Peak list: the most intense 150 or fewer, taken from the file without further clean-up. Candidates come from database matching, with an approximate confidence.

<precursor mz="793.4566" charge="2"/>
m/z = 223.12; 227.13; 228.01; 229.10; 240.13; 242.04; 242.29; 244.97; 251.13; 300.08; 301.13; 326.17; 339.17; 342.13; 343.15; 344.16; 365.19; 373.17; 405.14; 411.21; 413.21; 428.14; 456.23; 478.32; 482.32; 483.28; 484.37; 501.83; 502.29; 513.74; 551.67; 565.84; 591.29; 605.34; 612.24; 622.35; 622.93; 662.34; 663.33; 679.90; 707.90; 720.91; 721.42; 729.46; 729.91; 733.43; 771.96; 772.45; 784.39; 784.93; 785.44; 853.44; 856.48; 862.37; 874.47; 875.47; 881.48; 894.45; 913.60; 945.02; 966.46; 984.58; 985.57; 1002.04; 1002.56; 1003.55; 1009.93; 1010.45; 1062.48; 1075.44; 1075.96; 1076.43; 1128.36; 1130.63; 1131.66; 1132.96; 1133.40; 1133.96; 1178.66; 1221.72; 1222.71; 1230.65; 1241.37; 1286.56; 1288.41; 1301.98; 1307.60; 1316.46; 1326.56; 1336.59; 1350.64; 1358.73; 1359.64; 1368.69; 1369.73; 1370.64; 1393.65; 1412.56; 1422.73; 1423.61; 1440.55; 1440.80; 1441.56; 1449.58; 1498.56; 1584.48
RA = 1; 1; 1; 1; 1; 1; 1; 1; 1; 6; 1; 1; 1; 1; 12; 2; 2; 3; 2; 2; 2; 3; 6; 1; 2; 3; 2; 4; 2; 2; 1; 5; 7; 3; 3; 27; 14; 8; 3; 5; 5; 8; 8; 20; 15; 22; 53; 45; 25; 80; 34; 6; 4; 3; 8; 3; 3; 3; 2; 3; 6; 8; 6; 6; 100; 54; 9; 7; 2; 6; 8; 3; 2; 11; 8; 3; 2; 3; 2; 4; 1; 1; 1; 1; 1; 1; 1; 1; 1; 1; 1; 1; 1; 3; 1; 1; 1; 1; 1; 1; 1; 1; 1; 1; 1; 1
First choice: (+43.01)-ALDLKPGDRVLFAK, probability 0.85
Modifications: carbamylation on the N-terminus | Molecular formula: C72H120N20O20 | Calculated mass: 1584.8988 Da | Explained intensity: 53% | Backbone bonds with an ion: 7 of 13 | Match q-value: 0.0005 | From protein: Co-chaperonin GroES (groES, A0A1E7YR33) | Taxon: Acidithiobacillus caldus | Order taken from the database: A1-L2, P6-D8, R9-L11, A13-K14
Fragment assignments: 365.19 [y3 +FAK], 733.43 [y6 +RVL], 1002.56 [y9 +PGD], 501.83 [y9++], 1130.63 [y10 +K], 565.84 [y10++], 622.35 [y11++ +L], 679.90 [y12++ +D], 343.15 [b3 +(+43.01)-ALD], 456.23 [b4 +L], 853.44 [b8], 1221.72 [b11 +RVL], 1368.69 [b12 +F], 984.58 [y9-H2O], 721.42 [b7-NH3], 428.14 [a4], 784.93 [parent-H2O++], 785.44 [parent-NH3++], 1003.55 [y9 isotope], 1131.66 [y10 isotope], 1222.71 [b11 isotope], 1369.73 [b12 isotope]

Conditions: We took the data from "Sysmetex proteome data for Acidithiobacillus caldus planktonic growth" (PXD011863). Taxonomy: Acidithiobacillus caldus. Experimental condition: material: planktonic cells. Proteolysis: trypsin. Mass spectrometer used: LTQ Orbitrap Elite. The fragment scans are low resolution (about ±0.5 m/z).